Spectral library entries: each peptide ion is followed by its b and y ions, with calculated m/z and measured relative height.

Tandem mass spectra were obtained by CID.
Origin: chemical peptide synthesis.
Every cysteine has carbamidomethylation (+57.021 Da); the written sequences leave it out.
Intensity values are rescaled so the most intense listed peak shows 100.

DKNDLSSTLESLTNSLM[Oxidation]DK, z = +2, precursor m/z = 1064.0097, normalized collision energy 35
- 1024.498: 100 "y9"
- 1153.541: 69 "y10"
- 1006.496: 62 "y18^2"
- 974.479: 49 "b9"
- 824.382: 43 "y7"
- 1541.736: 36 "y14"
- 1303.638: 35 "b12"
- 1103.521: 31 "b10"
- 1454.704: 29 "y13"
- 652.322: 29 "b12^2"
- 1367.672: 25 "y12"
- 1266.625: 25 "y11"
- 942.449: 23 "y17^2"
- 760.347: 22 "b7"
- 673.315: 22 "b6"
- 861.395: 19 "b8"
- 1883.890: 19 "y17"
- 933.443: 18 "b17^2"
- 609.291: 15 "y5"
- 723.334: 14 "y6"
- 1190.554: 14 "b11"
- 473.199: 13 "b4"
- 937.466: 13 "y8"
- 885.427: 13 "y16^2"
- 633.816: 13 "y11^2"
- 859.926: 12 "b16^2"
- 1654.820: 11 "y15"
- 727.856: 11 "y13^2"
- 803.384: 10 "b15^2"
- 684.340: 9 "y12^2"
- 1605.760: 9 "b15"
- 1980.907: 8 "b18"
- 577.274: 8 "y10^2"
- 1404.685: 6 "b13"
- 586.283: 5 "b5"
- 759.868: 5 "b14^2"
- 1769.847: 5 "y16"
- 595.780: 4 "b11^2"
- 512.753: 3 "y9^2"
- 409.175: 2 "y3"
- 487.743: 2 "b9^2"
- 552.264: 1 "b10^2"
- 522.259: 1 "y4"

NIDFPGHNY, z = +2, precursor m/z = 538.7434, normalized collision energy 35
- 849.353: 100 "y7"
- 587.257: 50 "y5"
- 587.282: 50 "b5"
- 228.134: 31 "b2"
- 490.204: 22 "y4"
- 490.230: 22 "b4"
- 734.326: 21 "y6"
- 448.206: 15 "b8^2"
- 343.161: 15 "b3"
- 781.363: 11 "b7"
- 895.406: 10 "b8"
- 182.081: 8 "y1"
- 391.185: 5 "b7^2"
- 481.722: 4 "y8^2"
- 296.124: 4 "y2"
- 367.666: 2 "y6^2"
- 425.180: 1 "y7^2"
- 644.304: 1 "b6"
- 294.132: 1 "y5^2"

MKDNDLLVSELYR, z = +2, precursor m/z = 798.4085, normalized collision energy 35
- 667.341: 100 "y5"
- 766.409: 84 "y6"
- 879.493: 57 "y7"
- 992.578: 54 "y8"
- 1336.674: 51 "y11"
- 929.476: 42 "b8"
- 604.240: 28 "b5"
- 732.888: 27 "y12^2"
- 830.408: 24 "b7"
- 1221.647: 20 "y10"
- 717.324: 19 "b6"
- 1107.604: 15 "y9"
- 580.309: 14 "y4"
- 451.266: 12 "y3"
- 338.182: 8 "y2"
- 1258.635: 7 "b11"
- 1145.551: 7 "b10"
- 375.170: 6 "b3"
- 1016.508: 6 "b9"
- 1421.698: 4 "b12"
- 260.143: 4 "b2"
- 489.213: 3 "b4"
- 554.306: 3 "y9^2"
- 440.250: 2 "y7^2"
- 711.353: 2 "b12^2"
- 1464.769: 1 "y12"
- 465.242: 1 "b8^2"
- 573.279: 1 "b10^2"
- 611.327: 1 "y10^2"
- 383.708: 1 "y6^2"
- 359.165: 1 "b6^2"